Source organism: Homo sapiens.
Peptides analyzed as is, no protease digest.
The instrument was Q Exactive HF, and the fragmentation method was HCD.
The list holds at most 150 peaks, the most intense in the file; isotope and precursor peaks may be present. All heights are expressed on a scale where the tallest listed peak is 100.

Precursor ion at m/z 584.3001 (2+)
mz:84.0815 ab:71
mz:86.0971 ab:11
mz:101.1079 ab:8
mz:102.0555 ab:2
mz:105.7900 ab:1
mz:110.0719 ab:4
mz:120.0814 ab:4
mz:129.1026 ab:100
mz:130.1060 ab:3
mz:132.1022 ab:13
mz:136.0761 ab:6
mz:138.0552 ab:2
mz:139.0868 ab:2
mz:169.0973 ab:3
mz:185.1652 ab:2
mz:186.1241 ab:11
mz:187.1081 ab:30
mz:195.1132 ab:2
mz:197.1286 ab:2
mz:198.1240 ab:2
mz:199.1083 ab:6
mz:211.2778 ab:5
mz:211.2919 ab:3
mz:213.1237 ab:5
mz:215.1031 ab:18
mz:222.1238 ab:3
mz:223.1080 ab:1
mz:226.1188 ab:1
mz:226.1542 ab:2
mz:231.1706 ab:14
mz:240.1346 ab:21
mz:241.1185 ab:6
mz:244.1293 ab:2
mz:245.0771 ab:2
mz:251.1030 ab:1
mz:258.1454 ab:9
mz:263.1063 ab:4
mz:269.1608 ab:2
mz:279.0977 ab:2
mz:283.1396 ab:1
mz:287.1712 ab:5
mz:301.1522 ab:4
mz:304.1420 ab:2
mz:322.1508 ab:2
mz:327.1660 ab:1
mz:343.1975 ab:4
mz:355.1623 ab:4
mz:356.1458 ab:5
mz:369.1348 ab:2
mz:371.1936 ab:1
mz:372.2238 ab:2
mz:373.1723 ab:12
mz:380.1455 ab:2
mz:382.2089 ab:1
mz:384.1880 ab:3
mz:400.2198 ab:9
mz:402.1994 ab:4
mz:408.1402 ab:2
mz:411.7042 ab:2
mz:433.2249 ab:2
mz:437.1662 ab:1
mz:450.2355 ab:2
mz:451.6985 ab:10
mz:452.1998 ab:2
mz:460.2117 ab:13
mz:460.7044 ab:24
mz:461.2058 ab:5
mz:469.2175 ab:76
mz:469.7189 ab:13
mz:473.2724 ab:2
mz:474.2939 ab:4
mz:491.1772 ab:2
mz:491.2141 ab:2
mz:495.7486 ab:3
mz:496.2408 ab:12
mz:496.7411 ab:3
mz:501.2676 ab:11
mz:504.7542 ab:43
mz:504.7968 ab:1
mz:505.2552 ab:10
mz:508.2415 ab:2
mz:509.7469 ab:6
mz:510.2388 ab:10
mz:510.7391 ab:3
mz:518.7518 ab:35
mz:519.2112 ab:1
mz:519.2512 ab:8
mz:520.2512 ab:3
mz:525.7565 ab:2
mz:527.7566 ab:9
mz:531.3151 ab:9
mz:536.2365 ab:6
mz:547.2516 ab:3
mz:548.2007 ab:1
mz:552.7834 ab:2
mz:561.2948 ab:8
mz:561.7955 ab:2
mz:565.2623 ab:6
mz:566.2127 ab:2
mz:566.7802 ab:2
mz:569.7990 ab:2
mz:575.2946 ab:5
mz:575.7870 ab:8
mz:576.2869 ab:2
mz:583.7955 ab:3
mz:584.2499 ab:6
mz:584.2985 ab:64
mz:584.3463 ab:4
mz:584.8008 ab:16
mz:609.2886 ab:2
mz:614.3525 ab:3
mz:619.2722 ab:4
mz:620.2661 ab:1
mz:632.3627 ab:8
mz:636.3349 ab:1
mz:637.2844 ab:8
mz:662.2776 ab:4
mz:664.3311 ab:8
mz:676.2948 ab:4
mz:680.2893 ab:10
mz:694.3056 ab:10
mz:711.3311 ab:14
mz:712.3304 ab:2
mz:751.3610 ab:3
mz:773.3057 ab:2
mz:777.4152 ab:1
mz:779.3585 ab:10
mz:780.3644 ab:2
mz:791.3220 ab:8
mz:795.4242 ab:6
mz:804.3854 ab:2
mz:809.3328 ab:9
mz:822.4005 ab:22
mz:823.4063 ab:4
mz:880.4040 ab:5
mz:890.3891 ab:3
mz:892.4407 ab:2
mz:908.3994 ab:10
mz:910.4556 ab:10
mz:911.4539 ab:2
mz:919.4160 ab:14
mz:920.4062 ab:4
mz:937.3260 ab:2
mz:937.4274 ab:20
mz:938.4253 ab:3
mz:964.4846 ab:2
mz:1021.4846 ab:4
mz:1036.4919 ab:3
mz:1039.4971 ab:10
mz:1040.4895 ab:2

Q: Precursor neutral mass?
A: Computed: 1166.586 Da. Method: (m/z − 1.00728) × 2.

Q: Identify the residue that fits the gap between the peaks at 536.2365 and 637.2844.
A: The residue matching the gap of 101.0479 is threonine (T), residue mass 101.0477.

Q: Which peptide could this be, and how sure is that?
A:
* KEDYTGKDVL: very high

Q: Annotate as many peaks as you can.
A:
m/z 84.0815: imm. K-17
m/z 86.0971: imm. L/I
m/z 101.1079: a1
m/z 102.0555: imm. E
m/z 132.1022: y1
m/z 136.0761: imm. Y
m/z 186.1241: int(GK)
m/z 187.1081: int(DV-28)
m/z 215.1031: int(DV)
m/z 231.1706: y2
m/z 240.1346: b2-18
m/z 241.1185: b2-17
m/z 244.1293: int(KD)
m/z 245.0771: int(ED)
m/z 251.1030: int(DY-28)
m/z 258.1454: b2
m/z 269.1608: int(TGK-18)
m/z 279.0977: int(DY)
m/z 287.1712: int(TGK)
m/z 301.1522: int(GKD)
m/z 343.1975: int(KDV)
m/z 355.1623: b3-18
m/z 356.1458: b3-17
m/z 373.1723: b3
m/z 380.1455: int(DYT)
m/z 400.2198: int(GKDV)
m/z 402.1994: int(TGKD)
m/z 408.1402: int(EDY)
m/z 411.7042: b7^2
m/z 437.1662: int(DYTG)
m/z 450.2355: int(YTGK)
m/z 460.2117: b8-18^2
m/z 460.7044: b8-17^2
m/z 461.2058: b8-17^2 13C
m/z 469.2175: b8^2
m/z 469.7189: b8^2 13C
m/z 474.2939: y4
m/z 508.2415: a4
m/z 509.7469: b9-18^2
m/z 510.2388: b9-17^2
m/z 510.7391: b9-17^2 13C
m/z 518.7518: b9^2
m/z 519.2112: b4-17
m/z 519.2512: b9^2 13C
m/z 531.3151: y5
m/z 536.2365: b4
m/z 575.2946: parent-18^2
m/z 575.7870: parent-17^2
m/z 576.2869: parent-17^2 13C
m/z 584.2985: parent^2
m/z 584.8008: parent^2 13C
m/z 609.2886: a5
m/z 614.3525: y6-18
m/z 619.2722: b5-18
m/z 632.3627: y6
m/z 637.2844: b5
m/z 676.2948: b6-18
m/z 694.3056: b6
m/z 777.4152: y7-18
m/z 795.4242: y7
m/z 804.3854: b7-18
m/z 822.4005: b7
m/z 823.4063: b7 13C
m/z 892.4407: y8-18
m/z 910.4556: y8
m/z 911.4539: y8 13C
m/z 919.4160: b8-18
m/z 920.4062: b8-17
m/z 937.4274: b8
m/z 938.4253: b8 13C
m/z 1021.4846: y9-18
m/z 1036.4919: b9
m/z 1039.4971: y9

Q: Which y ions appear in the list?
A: y1, y2, y4, y5, y6, y7, y8 and y9.

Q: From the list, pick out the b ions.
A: b2, b3, b4, b5, b6, b7, b8 and b9.

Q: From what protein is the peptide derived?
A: Spermine synthase (SMS, P52788), residues 186 to 195.

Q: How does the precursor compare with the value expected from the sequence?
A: Using the theoretical m/z of 584.2982, one obtains an error of +3.2 ppm.